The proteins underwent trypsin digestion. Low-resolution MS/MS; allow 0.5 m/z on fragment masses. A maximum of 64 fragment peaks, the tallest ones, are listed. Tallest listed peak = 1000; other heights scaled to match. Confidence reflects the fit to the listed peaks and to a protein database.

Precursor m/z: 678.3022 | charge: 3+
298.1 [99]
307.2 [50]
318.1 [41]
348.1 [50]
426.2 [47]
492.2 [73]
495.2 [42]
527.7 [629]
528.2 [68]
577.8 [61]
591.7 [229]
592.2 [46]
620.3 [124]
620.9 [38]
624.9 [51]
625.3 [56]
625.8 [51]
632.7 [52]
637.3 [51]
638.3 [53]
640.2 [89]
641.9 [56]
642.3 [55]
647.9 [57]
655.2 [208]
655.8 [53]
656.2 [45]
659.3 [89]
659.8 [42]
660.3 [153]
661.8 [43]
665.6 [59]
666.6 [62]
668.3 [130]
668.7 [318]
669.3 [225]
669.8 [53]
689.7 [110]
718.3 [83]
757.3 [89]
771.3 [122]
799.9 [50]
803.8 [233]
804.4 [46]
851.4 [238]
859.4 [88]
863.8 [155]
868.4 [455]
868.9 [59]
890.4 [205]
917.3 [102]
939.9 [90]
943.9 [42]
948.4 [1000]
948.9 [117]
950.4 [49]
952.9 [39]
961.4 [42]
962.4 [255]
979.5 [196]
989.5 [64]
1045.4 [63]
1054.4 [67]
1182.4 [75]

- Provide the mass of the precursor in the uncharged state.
  A neutral mass of 2031.885 Da follows from (m/z − 1.00728) × 3.

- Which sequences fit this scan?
  HC[+57.0215]EARPTSDQPVYGQC[+57.0215]K (99%)

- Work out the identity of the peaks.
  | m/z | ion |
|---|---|
| 298.1 | b2 |
| 307.2 | y2 |
| 426.2 | y7(2+) |
| 492.2 | y4 |
| 527.7 | b9(2+) |
| 591.7 | b10(2+) or y10(2+) |
| 638.3 | y5-NH3 |
| 640.2 | b11(2+) |
| 641.9 | y11(2+) |
| 655.2 | y5 |
| 689.7 | b12(2+) |
| 771.3 | b13(2+) |
| 799.9 | b14(2+) |
| 803.8 | y14(2+) |
| 851.4 | y7 |
| 859.4 | y15-H2O(2+) |
| 863.8 | b15(2+) |
| 868.4 | y15(2+) |
| 939.9 | y16-NH3(2+) or y16-H2O(2+) |
| 943.9 | b16(2+) |
| 948.4 | y16(2+) |
| 962.4 | y8-NH3 |
| 979.5 | y8 |
| 1054.4 | b9 |
| 1182.4 | b10 |

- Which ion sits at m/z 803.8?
  The identity of the m/z 803.8 peak is y14(2+): the last 14 residues (ARPTSDQPVYGQCK), charge 2+.

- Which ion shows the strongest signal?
  The peak at m/z 948.4 is assigned to y16(2+), which represents the last 16 residues (CEARPTSDQPVYGQCK), charge 2+.

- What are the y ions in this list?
  y2, y4, y5, y7, y8, y11, y14, y15 and y16.